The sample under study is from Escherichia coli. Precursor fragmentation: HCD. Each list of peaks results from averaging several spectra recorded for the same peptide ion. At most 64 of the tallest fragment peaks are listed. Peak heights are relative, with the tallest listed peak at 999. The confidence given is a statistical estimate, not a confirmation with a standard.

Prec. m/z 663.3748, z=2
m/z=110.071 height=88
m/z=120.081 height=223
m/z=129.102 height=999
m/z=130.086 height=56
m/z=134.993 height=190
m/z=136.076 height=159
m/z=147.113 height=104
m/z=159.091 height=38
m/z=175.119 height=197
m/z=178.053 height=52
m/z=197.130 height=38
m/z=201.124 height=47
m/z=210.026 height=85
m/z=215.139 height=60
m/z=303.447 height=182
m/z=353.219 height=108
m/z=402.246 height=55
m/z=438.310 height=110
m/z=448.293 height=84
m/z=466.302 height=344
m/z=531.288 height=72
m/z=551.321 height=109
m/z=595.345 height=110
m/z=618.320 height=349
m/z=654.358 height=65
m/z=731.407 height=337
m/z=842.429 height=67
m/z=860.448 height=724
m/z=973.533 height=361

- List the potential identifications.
  E(-18.01)IKIEISELNR
Probability: 0.99

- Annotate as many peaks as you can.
  175.119,y1
197.130,a2
201.124,internal IS
353.219,b3
402.246,y3
438.310,a4
448.293,b4-H2O
466.302,b4
531.288,y4
551.321,y9^2
595.345,b5
618.320,y5
731.407,y6
842.429,y7-H2O
860.448,y7
973.533,y8

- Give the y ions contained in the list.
  y1, y3, y4, y5, y6, y7, y8 and y9.

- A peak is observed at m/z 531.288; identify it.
  The peak at m/z 531.288 is y4: the last 4 residues (ELNR), charge 1+.

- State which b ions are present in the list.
  b3, b4 and b5.